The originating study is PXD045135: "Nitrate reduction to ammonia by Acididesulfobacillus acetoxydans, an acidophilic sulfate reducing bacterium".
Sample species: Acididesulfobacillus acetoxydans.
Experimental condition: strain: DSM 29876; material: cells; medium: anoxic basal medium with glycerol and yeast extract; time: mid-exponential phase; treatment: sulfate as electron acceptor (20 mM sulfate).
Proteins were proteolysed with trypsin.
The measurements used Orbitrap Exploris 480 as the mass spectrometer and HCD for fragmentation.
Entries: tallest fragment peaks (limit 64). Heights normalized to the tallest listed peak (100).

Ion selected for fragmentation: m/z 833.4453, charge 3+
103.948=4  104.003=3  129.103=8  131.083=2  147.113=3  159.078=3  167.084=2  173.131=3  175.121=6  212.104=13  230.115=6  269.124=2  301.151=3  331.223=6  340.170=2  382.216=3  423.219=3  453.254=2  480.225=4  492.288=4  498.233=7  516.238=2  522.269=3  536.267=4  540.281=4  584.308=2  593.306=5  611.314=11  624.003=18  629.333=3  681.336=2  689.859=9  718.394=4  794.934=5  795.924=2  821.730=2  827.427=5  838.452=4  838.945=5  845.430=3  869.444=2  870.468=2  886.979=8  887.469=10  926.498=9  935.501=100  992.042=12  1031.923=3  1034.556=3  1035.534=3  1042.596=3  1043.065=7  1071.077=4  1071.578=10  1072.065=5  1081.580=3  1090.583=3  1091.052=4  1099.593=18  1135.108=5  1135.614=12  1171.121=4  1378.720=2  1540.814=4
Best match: ASAAGGTLPPSPLPPLPEPGGSTDRR (confident)
Error: +8.6 ppm | Intensity explained: 64% | Bonds covered: 14 of 25 | From protein: Ribonuclease TTHA0252 (DEACI_2522, A0A8S0WGF7) | Precursor neutral mass: 2497.314 Da | Order not shown by the fragments: A1-S2, G6-T7, P12-L13, P14-L16, P17-E18, P19-D24
Ion assignments: 131.08 a2 | 159.08 b2 | 175.12 y1 | 212.10 b3-H2O | 230.12 b3 | 301.15 b4 | 331.22 y2 | 340.17 b5-H2O | 423.22 y8^2+ | 492.29 internal PPSPL | 498.23 b7-H2O | 536.27 y10^2+ | 611.31 b8-H2O | 629.33 b8 | 689.86 y13^2+ | 794.93 y15^2+ | 838.45 y16^2+ | 845.43 y8 | 886.98 y17^2+ | 926.50 y18-H2O^2+ | 935.50 y18^2+ | 992.04 y19^2+ | 1071.08 y21^2+ | 1090.58 y22-H2O^2+ | 1099.59 y22^2+ | 1135.11 y23^2+ | 1135.61 y23^2+ isotope | 1378.72 y13